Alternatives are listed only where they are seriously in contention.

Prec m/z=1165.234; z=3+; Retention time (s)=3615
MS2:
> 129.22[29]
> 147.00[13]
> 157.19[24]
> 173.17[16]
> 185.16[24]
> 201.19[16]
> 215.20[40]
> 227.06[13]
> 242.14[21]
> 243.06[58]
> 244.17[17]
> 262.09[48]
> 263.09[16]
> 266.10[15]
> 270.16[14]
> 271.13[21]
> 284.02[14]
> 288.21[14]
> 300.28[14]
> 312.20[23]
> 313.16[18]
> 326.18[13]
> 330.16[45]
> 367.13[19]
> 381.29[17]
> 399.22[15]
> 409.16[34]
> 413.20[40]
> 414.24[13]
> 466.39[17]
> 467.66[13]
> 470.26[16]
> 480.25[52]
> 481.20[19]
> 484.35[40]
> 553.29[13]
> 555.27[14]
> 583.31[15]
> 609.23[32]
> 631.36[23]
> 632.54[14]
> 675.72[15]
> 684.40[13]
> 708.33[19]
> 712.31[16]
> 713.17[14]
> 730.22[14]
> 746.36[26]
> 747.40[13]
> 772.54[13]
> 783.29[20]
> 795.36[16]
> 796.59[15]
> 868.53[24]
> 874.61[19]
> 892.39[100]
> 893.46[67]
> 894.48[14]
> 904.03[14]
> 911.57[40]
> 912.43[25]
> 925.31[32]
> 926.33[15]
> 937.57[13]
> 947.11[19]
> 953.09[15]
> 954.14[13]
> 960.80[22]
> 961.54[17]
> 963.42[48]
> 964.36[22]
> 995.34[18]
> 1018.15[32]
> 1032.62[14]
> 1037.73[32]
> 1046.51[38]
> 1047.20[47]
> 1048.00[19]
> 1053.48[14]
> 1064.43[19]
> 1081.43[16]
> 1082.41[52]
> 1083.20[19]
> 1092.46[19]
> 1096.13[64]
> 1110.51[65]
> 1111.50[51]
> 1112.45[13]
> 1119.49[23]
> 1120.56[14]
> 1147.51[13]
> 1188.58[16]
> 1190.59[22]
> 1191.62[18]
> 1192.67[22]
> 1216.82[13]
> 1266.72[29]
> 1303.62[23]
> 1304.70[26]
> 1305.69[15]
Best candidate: LESLSAESHRPPGNC(+57.02)GEVNGVIAGVAPSVEAFDK
Confidence in the match: 99%
Share of listed intensity explained: 48%
Bonds covered: 21 of 33
Organism: Homo sapiens
Observed mass: 3492.680 Da
Stretches of unproven order: L1-E2, L4-E7, S8-R10, G13-E17, V18-N19
Fragment annotation:
892.39,y8
893.46,y8 iso1
1110.51,b10
1096.13,b21^2+
243.06,b2
480.25,y4
1111.50,b10 iso1
262.09,y2
963.42,y9
330.16,b3
911.57,b17^2+
215.20,a2
1046.51,b20^2+
409.16,y3
1018.15,b19^2+
609.23,y5
1304.70,b12
1119.49,y11
1303.62,y13
964.36,y9 iso1
1190.59,y12
1192.67,y24^2+
1092.46,b10-18
708.33,y6
481.20,y4 iso1
1191.62,y12 iso1
795.36,y7
712.31,b7-18
583.31,b6-18
1305.69,b12 iso1
730.22,b7
1120.56,y11 iso1
147.00,y1
1216.82,b24^2+

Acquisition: This one is from Homo sapiens. For digestion, trypsin was used. Spectra from Q Exactive HF, fragmentation method HCD. MS2 resolution: low (0.5 m/z tolerance).